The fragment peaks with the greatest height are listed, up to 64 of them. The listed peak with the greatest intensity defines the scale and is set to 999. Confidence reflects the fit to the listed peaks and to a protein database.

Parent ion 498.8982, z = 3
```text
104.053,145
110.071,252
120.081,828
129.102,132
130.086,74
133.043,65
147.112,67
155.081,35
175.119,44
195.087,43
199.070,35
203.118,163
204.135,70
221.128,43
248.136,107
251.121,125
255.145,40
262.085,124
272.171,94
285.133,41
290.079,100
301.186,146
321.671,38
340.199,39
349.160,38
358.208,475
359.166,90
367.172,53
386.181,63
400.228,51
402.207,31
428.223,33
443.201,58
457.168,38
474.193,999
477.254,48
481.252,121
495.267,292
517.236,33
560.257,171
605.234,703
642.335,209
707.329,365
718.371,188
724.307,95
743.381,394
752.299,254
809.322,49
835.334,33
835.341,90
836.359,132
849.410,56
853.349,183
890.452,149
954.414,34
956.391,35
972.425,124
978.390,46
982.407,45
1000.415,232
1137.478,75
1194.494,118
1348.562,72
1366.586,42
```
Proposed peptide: RSDDMFTFHGPGK
Confidence: 0.99
Competing matches: n/a
PTMs: none
Elemental formula: C65H95N19O20S
Intensity explained: 74%
Residues whose order the peaks leave open: R1-D3
Peaks accounted for:
| m/z | ion |
|---|---|
| 147.112 | y1 |
| 204.135 | y2 |
| 301.186 | y3 |
| 358.208 | y4 |
| 495.267 | y5 |
| 248.136 | y5(2+) |
| 642.335 | y6 |
| 321.671 | y6(2+) |
| 743.381 | y7 |
| 890.452 | y8 |
| 359.166 | b3 |
| 474.193 | b4 |
| 605.234 | b5 |
| 752.299 | b6 |
| 853.349 | b7 |
| 1000.415 | b8 |
| 1137.478 | b9 |
| 1194.494 | b10 |
| 1348.562 | b12 |
| 129.102 | y1-H2O |
| 130.086 | y1-NH3 |
| 340.199 | y4-H2O |
| 457.168 | b4-NH3 |
| 835.341 | b7-H2O |
| 982.407 | b8-H2O |
| 724.307 | a6 |
| 972.425 | a8 |
| 155.081 | int(GP) |
| 195.087 | int(HG) |
| 285.133 | int(FH) |
| 349.160 | int(HGPG) |
| 386.181 | int(TFH) |
| 443.201 | int(TFHG) |
| 104.053 | immonium M |
| 110.071 | immonium H |
| 120.081 | immonium F |

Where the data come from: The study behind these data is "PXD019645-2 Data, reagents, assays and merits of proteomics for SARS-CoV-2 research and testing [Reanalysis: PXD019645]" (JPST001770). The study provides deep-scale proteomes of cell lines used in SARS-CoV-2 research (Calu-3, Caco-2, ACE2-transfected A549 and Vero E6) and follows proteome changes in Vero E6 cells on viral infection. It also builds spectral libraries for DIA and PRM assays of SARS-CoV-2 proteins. Enzyme used for proteolysis: trypsin. Recorded on Orbitrap Fusion Lumos.